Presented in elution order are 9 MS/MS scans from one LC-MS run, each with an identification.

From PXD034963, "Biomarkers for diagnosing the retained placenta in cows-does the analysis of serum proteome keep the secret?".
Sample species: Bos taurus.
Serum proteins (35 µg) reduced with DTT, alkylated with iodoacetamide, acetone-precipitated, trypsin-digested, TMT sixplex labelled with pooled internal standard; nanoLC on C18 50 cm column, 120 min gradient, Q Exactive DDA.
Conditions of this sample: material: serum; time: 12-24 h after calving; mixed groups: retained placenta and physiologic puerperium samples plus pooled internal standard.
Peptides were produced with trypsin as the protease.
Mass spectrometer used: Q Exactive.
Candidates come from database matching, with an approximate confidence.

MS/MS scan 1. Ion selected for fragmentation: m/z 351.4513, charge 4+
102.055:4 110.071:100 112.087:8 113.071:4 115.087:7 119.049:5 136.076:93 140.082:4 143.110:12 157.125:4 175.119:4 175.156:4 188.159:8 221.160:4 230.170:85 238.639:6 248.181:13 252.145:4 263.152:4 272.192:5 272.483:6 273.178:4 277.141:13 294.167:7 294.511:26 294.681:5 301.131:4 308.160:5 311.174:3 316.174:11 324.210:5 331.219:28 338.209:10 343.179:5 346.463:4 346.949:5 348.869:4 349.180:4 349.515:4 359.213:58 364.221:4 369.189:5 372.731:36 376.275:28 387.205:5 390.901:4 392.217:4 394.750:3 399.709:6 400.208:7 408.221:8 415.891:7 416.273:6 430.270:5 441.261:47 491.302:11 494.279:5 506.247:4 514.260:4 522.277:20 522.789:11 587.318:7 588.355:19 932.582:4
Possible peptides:
1) (tmt)-EYHRPDK(tmt) - 99%
Neutral mass: 1401.776 Da
Ions assigned:
102.055 4 imm. E
110.071 100 imm. H
112.087 8 imm. R-NH3
113.071 4 ?
115.087 7 ?
119.049 5 ?
136.076 93 imm. Y
140.082 4 ?
143.110 12 ?
157.125 4 ?
175.119 4 ?
175.156 4 ?
188.159 8 ?
221.160 4 ?
230.170 85 tag ion
238.639 6 ?
248.181 13 ?
252.145 4 ?
263.152 4 ?
272.192 5 ?
272.483 6 b4+++
273.178 4 ?
277.141 13 ?
294.167 7 int(HR)
294.511 26 y5+++
294.681 5 y3++
301.131 4 int(YH)
308.160 5 ?
311.174 3 ?
316.174 11 ?
324.210 5 ?
331.219 28 a1
338.209 10 ?
343.179 5 b6+++
346.463 4 ?
346.949 5 prec-H2O++++
348.869 4 y6+++
349.180 4 ?
349.515 4 ?
359.213 58 b1
364.221 4 y4-NH3++
369.189 5 int(RPD)
372.731 36 y4++
376.275 28 y1
387.205 5 ?
390.901 4 ?
392.217 4 ?
394.750 3 ?
399.709 6 b4-NH3++
400.208 7 ?
408.221 8 b4++
415.891 7 ?
416.273 6 ?
430.270 5 ?
441.261 47 y5++
491.302 11 y2
494.279 5 a2
506.247 4 int(HRPD)
514.260 4 b6++
522.277 20 b2
522.789 11 y6++
587.318 7 ?
588.355 19 y3
932.582 4 ?

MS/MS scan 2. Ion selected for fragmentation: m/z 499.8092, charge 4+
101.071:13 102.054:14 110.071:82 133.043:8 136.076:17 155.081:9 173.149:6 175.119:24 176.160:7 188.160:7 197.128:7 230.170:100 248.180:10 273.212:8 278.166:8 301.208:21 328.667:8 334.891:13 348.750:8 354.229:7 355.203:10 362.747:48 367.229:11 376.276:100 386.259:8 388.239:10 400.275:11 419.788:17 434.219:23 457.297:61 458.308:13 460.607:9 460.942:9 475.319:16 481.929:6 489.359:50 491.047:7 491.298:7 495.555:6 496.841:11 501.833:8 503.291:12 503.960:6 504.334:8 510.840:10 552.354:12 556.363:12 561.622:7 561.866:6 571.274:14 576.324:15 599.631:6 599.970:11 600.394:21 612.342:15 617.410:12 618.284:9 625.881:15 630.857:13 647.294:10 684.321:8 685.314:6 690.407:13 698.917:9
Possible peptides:
1) HK(tmt)PK(tmt)ATEEQLK(tmt) - 99%
Neutral mass: 1995.208 Da
Ions assigned:
101.071 13 imm. Q
102.054 14 imm. E
110.071 82 imm. H
133.043 8 ?
136.076 17 ?
155.081 9 ?
173.149 6 ?
175.119 24 ?
176.160 7 ?
188.160 7 ?
197.128 7 ?
230.170 100 tag ion
248.180 10 ?
273.212 8 ?
278.166 8 ?
301.208 21 ?
328.667 8 ?
334.891 13 ?
348.750 8 ?
354.229 7 ?
355.203 10 ?
362.747 48 ?
367.229 11 ?
376.276 100 y1
386.259 8 ?
388.239 10 ?
400.275 11 ?
419.788 17 ?
434.219 23 ?
457.297 61 ?
458.308 13 ?
460.607 9 b8+++
460.942 9 b8+++ 13C
475.319 16 b4++
481.929 6 ?
489.359 50 y2
491.047 7 ?
491.298 7 ?
495.555 6 prec-NH3++++
496.841 11 ?
501.833 8 b5-H2O++
503.291 12 b9+++
503.960 6 ?
504.334 8 ?
510.840 10 b5++
552.354 12 b6-H2O++
556.363 12 ?
561.622 7 ?
561.866 6 ?
571.274 14 ?
576.324 15 ?
599.631 6 ?
599.970 11 ?
600.394 21 y3-NH3
612.342 15 ?
617.410 12 y3
618.284 9 ?
625.881 15 b7++
630.857 13 ?
647.294 10 ?
684.321 8 ?
685.314 6 ?
690.407 13 b8++
698.917 9 ?

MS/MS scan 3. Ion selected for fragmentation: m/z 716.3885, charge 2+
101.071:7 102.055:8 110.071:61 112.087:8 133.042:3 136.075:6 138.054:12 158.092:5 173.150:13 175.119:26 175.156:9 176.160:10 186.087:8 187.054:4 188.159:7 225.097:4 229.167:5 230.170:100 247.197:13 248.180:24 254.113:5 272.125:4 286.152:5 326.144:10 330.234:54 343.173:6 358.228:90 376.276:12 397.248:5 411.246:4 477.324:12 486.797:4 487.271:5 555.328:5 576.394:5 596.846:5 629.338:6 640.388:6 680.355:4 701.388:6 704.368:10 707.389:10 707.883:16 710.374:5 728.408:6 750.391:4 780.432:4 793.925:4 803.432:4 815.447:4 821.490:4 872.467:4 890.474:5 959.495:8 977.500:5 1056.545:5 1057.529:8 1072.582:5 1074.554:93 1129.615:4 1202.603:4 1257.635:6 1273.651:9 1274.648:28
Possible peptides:
1) (tmt)-QPSSVSGSLGQR - 99%
Neutral mass: 1430.762 Da
Ions assigned:
101.071 7 imm. Q
102.055 8 ?
110.071 61 ?
112.087 8 imm. R-NH3
133.042 3 ?
136.075 6 ?
138.054 12 ?
158.092 5 y1-NH3
173.150 13 ?
175.119 26 y1
175.156 9 ?
176.160 10 ?
186.087 8 int(GQ)
187.054 4 ?
188.159 7 ?
225.097 4 ?
229.167 5 ?
230.170 100 tag ion
247.197 13 ?
248.180 24 ?
254.113 5 int(PSS-H2O)
272.125 4 int(PSS)
286.152 5 y2-NH3
326.144 10 ?
330.234 54 a1
343.173 6 y3-NH3
358.228 90 b1
376.276 12 ?
397.248 5 ?
411.246 4 ?
477.324 12 ?
486.797 4 ?
487.271 5 ?
555.328 5 ?
576.394 5 ?
596.846 5 ?
629.338 6 b4
640.388 6 ?
680.355 4 ?
701.388 6 ?
704.368 10 y7
707.389 10 prec-H2O++
707.883 16 prec-NH3++
710.374 5 ?
728.408 6 b5
750.391 4 ?
780.432 4 ?
793.925 4 ?
803.432 4 y8
815.447 4 b6
821.490 4 ?
872.467 4 b7
890.474 5 y9
959.495 8 b8
977.500 5 y10
1056.545 5 y11-H2O
1057.529 8 y11-NH3
1072.582 5 b9
1074.554 93 y11
1129.615 4 b10
1202.603 4 ?
1257.635 6 ?
1273.651 9 ?
1274.648 28 ?

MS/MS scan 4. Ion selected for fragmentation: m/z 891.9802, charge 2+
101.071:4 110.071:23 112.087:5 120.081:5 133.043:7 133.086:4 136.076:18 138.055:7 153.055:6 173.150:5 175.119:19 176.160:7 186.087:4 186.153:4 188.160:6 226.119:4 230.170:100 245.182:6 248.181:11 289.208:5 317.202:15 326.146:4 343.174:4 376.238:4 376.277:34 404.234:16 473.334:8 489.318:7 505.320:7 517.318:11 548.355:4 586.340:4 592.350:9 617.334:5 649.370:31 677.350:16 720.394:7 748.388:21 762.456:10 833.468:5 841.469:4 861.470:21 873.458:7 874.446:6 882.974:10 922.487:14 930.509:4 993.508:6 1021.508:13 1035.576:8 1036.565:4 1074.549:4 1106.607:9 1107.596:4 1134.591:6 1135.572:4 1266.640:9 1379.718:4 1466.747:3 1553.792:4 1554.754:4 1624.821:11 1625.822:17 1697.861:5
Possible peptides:
1) (tmt)-SSLC(cam)ALC(cam)IGSEK(tmt) - 99%
Neutral mass: 1781.946 Da
Ions assigned:
101.071 4 ?
110.071 23 ?
112.087 5 ?
120.081 5 ?
133.043 7 imm. C(cam)
133.086 4 ?
136.076 18 ?
138.055 7 ?
153.055 6 ?
173.150 5 ?
175.119 19 ?
176.160 7 ?
186.087 4 ?
186.153 4 ?
188.160 6 ?
226.119 4 ?
230.170 100 tag ion
245.182 6 ?
248.181 11 ?
289.208 5 a1
317.202 15 b1
326.146 4 ?
343.174 4 ?
376.238 4 a2
376.277 34 y1
404.234 16 b2
473.334 8 ?
489.318 7 a3
505.320 7 y2
517.318 11 b3
548.355 4 ?
586.340 4 ?
592.350 9 y3
617.334 5 ?
649.370 31 y4
677.350 16 b4
720.394 7 a5
748.388 21 b5
762.456 10 y5
833.468 5 ?
841.469 4 ?
861.470 21 b6
873.458 7 ?
874.446 6 ?
882.974 10 prec-H2O++
922.487 14 y6
930.509 4 ?
993.508 6 a7
1021.508 13 b7
1035.576 8 y7
1036.565 4 ?
1074.549 4 ?
1106.607 9 y8
1107.596 4 ?
1134.591 6 b8
1135.572 4 ?
1266.640 9 y9
1379.718 4 y10
1466.747 3 y11
1553.792 4 ?
1554.754 4 ?
1624.821 11 ?
1625.822 17 ?
1697.861 5 ?

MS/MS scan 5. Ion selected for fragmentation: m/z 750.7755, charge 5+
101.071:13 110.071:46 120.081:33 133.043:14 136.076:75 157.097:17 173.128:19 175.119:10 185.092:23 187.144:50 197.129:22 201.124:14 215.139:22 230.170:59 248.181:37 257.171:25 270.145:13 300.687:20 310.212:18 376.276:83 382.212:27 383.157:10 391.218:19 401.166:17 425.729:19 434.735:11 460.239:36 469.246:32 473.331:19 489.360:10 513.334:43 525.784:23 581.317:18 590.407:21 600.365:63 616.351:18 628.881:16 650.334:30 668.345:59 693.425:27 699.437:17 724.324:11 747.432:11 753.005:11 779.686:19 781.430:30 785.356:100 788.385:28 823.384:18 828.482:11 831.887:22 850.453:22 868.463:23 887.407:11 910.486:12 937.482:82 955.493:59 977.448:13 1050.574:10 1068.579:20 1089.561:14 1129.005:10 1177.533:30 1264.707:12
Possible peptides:
1) (tmt)-STYSLSSILTLPSSEYQSHDAYTC(cam)EVSHK(tmt) via the M+1 peak - 99%
Neutral mass: 3748.841 Da (M+1 peak)
Ions assigned:
101.071 13 imm. Q
110.071 46 imm. H
120.081 33 ?
133.043 14 imm. C(cam)
136.076 75 imm. Y
157.097 17 int(PS-CO)
173.128 19 int(SL-CO)
175.119 10 ?
185.092 23 int(PS)
187.144 50 int(LT-CO)
197.129 22 int(LT-H2O)
201.124 14 int(SL)
215.139 22 int(LT)
230.170 59 tag ion
248.181 37 ?
257.171 25 y2++
270.145 13 ?
300.687 20 y3++
310.212 18 ?
376.276 83 y1
382.212 27 ?
383.157 10 ?
391.218 19 ?
401.166 17 int(PSSE)
425.729 19 ?
434.735 11 ?
460.239 36 ?
469.246 32 ?
473.331 19 ?
489.360 10 ?
513.334 43 y2
525.784 23 ?
581.317 18 b3
590.407 21 ?
600.365 63 y3
616.351 18 ?
628.881 16 ?
650.334 30 b4-H2O
668.345 59 b4
693.425 27 ?
699.437 17 y4
724.324 11 ?
747.432 11 ?
753.005 11 y17+++
779.686 19 ?
781.430 30 b5
785.356 100 y18+++
788.385 28 ?
823.384 18 y12-NH3++
828.482 11 y5
831.887 22 y12++
850.453 22 b6-H2O
868.463 23 b6
887.407 11 y13-NH3++
910.486 12 ?
937.482 82 b7-H2O
955.493 59 b7
977.448 13 y14++
1050.574 10 b8-H2O
1068.579 20 b8
1089.561 14 y7
1129.005 10 y17++
1177.533 30 y18++
1264.707 12 b10-H2O

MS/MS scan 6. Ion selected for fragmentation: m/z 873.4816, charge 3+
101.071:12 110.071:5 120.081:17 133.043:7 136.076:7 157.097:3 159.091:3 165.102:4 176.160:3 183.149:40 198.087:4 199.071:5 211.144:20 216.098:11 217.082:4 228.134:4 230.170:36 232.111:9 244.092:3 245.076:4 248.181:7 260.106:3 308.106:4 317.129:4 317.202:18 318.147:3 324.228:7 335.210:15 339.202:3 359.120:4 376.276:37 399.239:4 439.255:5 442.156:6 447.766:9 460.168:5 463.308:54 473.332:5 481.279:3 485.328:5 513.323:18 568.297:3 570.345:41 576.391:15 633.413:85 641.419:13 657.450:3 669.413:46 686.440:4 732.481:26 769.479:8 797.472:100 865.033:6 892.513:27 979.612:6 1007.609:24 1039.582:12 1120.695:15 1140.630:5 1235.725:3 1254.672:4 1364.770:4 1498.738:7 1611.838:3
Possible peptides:
1) (tmt)-SPVGVQPILN(deam)ENTFC(cam)VGLSK(tmt) - 99%
Neutral mass: 2617.423 Da
Ions assigned:
101.071 12 imm. Q
110.071 5 ?
120.081 17 imm. F
133.043 7 imm. C(cam)
136.076 7 ?
157.097 3 int(VG)
159.091 3 ?
165.102 4 ?
176.160 3 ?
183.149 40 int(PI-CO)
198.087 4 int(NT-H2O)
199.071 5 ?
211.144 20 int(PI)
216.098 11 int(NT)
217.082 4 int(N(deam)E-CO)
228.134 4 int(VQ)
230.170 36 tag ion
232.111 9 int(C(cam)V-CO)
244.092 3 int(EN)
245.076 4 int(N(deam)E)
248.181 7 ?
260.106 3 int(C(cam)V)
308.106 4 int(FC(cam))
317.129 4 int(C(cam)VG)
317.202 18 b1
318.147 3 ?
324.228 7 int(PIL)
335.210 15 ?
339.202 3 int(QPI)
359.120 4 int(N(deam)EN)
376.276 37 y1
399.239 4 ?
439.255 5 int(PILN(deam))
442.156 6 ?
447.766 9 ?
460.168 5 int(N(deam)ENT)
463.308 54 y2
473.332 5 ?
481.279 3 int(PVGVQ)
485.328 5 a3
513.323 18 b3
568.297 3 int(PILN(deam)E)
570.345 41 b4
576.391 15 y3
633.413 85 y4
641.419 13 a5
657.450 3 ?
669.413 46 b5
686.440 4 ?
732.481 26 y5
769.479 8 a6
797.472 100 b6
865.033 6 ?
892.513 27 y6
979.612 6 a8
1007.609 24 b8
1039.582 12 y7
1120.695 15 b9
1140.630 5 y8
1235.725 3 b10
1254.672 4 y9
1364.770 4 b11
1498.738 7 y11
1611.838 3 y12

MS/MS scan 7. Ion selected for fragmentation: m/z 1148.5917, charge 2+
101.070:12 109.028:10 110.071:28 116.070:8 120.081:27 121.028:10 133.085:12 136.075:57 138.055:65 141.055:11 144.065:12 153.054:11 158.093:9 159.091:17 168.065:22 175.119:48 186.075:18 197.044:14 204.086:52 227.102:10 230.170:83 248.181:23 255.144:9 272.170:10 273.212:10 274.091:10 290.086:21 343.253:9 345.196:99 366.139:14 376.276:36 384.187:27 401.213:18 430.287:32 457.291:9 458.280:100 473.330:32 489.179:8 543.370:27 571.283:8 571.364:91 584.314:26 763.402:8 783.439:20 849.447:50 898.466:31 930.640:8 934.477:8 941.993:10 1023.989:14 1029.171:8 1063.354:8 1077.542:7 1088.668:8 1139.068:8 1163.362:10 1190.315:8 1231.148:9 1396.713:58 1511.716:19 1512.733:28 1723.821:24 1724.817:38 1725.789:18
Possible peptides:
1) (tmt)-DLLPDN(deam)GVYIDSFTLPER via the M+2 peak - 90%
Neutral mass: 2295.169 Da (M+2 peak)
Ions assigned:
101.070 12 ?
109.028 10 ?
110.071 28 ?
116.070 8 ?
120.081 27 imm. F
121.028 10 ?
133.085 12 ?
136.075 57 imm. Y
138.055 65 ?
141.055 11 ?
144.065 12 ?
153.054 11 ?
158.093 9 y1-NH3
159.091 17 ?
168.065 22 ?
175.119 48 y1
186.075 18 ?
197.044 14 ?
204.086 52 ?
227.102 10 int(PE)
230.170 83 tag ion
248.181 23 ?
255.144 9 ?
272.170 10 ?
273.212 10 ?
274.091 10 ?
290.086 21 ?
343.253 9 ?
345.196 99 b1
366.139 14 ?
376.276 36 ?
384.187 27 y3-NH3
401.213 18 y3
430.287 32 a2
457.291 9 ?
458.280 100 b2
473.330 32 ?
489.179 8 ?
543.370 27 a3
571.283 8 ?
571.364 91 b3
584.314 26 ?
763.402 8 ?
783.439 20 b5
849.447 50 y7
898.466 31 b6
930.640 8 ?
934.477 8 ?
941.993 10 ?
1023.989 14 ?
1029.171 8 ?
1063.354 8 ?
1077.542 7 y9
1088.668 8 ?
1139.068 8 prec-NH3++
1163.362 10 ?
1190.315 8 ?
1231.148 9 ?
1396.713 58 y12
1511.716 19 y13
1512.733 28 ?
1723.821 24 y15
1724.817 38 y15 13C
1725.789 18 ?

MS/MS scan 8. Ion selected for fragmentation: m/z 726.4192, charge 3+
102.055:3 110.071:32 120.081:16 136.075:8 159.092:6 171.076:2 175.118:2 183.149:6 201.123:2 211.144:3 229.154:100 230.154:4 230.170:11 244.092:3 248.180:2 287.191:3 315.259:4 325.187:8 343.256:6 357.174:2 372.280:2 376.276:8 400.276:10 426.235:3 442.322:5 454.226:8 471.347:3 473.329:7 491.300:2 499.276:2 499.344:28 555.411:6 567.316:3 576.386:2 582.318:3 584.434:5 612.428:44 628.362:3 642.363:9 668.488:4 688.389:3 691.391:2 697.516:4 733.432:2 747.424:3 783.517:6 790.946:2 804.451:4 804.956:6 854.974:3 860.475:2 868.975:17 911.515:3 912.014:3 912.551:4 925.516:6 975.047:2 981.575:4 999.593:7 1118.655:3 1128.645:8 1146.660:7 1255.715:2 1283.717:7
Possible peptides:
1) (tmt)-IVLLDESFHPLNELVPL - 99%
Neutral mass: 2176.236 Da
Ions assigned:
102.055 3 imm. E
110.071 32 imm. H
120.081 16 imm. F
136.075 8 ?
159.092 6 ?
171.076 2 ?
175.118 2 ?
183.149 6 ?
201.123 2 ?
211.144 3 y2-H2O
229.154 100 y2
230.154 4 ?
230.170 11 tag ion
244.092 3 int(NE)
248.180 2 ?
287.191 3 ?
315.259 4 a1
325.187 8 int(PLN)
343.256 6 b1
357.174 2 int(LNE)
372.280 2 ?
376.276 8 ?
400.276 10 ?
426.235 3 ?
442.322 5 b2
454.226 8 int(PLNE)
471.347 3 ?
473.329 7 ?
491.300 2 ?
499.276 2 ?
499.344 28 ?
555.411 6 b3
567.316 3 int(PLNEL)
576.386 2 ?
582.318 3 ?
584.434 5 ?
612.428 44 ?
628.362 3 ?
642.363 9 b9++
668.488 4 b4
688.389 3 ?
691.391 2 ?
697.516 4 ?
733.432 2 ?
747.424 3 b11++
783.517 6 b5
790.946 2 ?
804.451 4 b12++
804.956 6 b12++ 13C
854.974 3 ?
860.475 2 ?
868.975 17 b13++
911.515 3 ?
912.014 3 ?
912.551 4 b6
925.516 6 b14++
975.047 2 b15++
981.575 4 b7-H2O
999.593 7 b7
1118.655 3 ?
1128.645 8 b8-H2O
1146.660 7 b8
1255.715 2 a9
1283.717 7 b9

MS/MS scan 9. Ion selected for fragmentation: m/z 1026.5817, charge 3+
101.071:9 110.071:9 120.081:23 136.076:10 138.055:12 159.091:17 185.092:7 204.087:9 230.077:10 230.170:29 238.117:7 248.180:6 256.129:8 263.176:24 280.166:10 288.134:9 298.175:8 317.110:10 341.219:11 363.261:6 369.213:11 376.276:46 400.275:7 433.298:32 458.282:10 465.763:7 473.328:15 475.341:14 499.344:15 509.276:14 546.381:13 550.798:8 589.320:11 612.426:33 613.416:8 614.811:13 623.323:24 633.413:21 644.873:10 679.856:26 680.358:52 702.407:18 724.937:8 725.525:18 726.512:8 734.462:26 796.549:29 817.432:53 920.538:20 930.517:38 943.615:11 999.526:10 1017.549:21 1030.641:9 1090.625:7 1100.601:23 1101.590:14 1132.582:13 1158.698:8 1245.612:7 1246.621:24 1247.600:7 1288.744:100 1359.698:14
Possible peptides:
1) (tmt)-LDMLDLSNNLLTTVP(ox)TGLWTSLGK(tmt) via the M+1 peak - 85%
2) something else - 15%
Neutral mass: 3076.723 Da (M+1 peak)
Ions assigned:
101.071 9 ?
110.071 9 ?
120.081 23 ?
136.076 10 ?
138.055 12 ?
159.091 17 imm. W
185.092 7 ?
204.087 9 ?
230.077 10 ?
230.170 29 tag ion
238.117 7 ?
248.180 6 ?
256.129 8 ?
263.176 24 ?
280.166 10 ?
288.134 9 ?
298.175 8 ?
317.110 10 ?
341.219 11 int(NLL)
363.261 6 ?
369.213 11 ?
376.276 46 y1
400.275 7 ?
433.298 32 y2
458.282 10 b2
465.763 7 ?
473.328 15 ?
475.341 14 ?
499.344 15 ?
509.276 14 ?
546.381 13 y3
550.798 8 ?
589.320 11 b3
612.426 33 ?
613.416 8 ?
614.811 13 ?
623.323 24 ?
633.413 21 y4
644.873 10 ?
679.856 26 ?
680.358 52 ?
702.407 18 b4
724.937 8 ?
725.525 18 ?
726.512 8 ?
734.462 26 y5
796.549 29 ?
817.432 53 b5
920.538 20 y6
930.517 38 b6
943.615 11 ?
999.526 10 ?
1017.549 21 b7
1030.641 9 ?
1090.625 7 ?
1100.601 23 ?
1101.590 14 ?
1132.582 13 ?
1158.698 8 ?
1245.612 7 ?
1246.621 24 ?
1247.600 7 ?
1288.744 100 ?
1359.698 14 ?